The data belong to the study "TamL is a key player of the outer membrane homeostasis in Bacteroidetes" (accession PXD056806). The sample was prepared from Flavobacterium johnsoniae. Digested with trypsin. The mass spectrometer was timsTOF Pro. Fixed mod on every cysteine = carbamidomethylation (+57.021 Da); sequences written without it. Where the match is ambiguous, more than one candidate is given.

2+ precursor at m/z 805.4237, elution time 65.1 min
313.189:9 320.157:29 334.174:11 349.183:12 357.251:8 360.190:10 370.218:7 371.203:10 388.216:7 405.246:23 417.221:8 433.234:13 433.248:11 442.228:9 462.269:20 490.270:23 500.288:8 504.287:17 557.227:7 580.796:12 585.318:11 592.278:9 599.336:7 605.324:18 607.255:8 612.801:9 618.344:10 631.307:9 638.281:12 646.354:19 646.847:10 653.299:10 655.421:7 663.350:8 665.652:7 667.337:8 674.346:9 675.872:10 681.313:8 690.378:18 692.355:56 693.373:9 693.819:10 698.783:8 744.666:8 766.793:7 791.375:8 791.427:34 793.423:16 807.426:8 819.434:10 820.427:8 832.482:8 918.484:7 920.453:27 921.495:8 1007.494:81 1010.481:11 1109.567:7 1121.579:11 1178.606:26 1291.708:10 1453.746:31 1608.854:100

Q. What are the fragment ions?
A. 320.16 b3, 334.17 int GYI, 405.25 a4, 433.25 b4, 462.27 a5, 490.27 b5, 500.29 y4-H2O, 580.80 y11-NH3++, 605.32 y5, 674.35 y6-H2O, 690.38 b7, 692.36 y6, 791.43 y7, 819.43 b8, 918.48 b9, 920.45 y8, 1007.49 y9, 1453.75 y13

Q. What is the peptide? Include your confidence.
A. VGYIGLSEVSSETIR
Confidence: 99%

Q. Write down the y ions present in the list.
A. y5, y6, y7, y8, y9 and y13.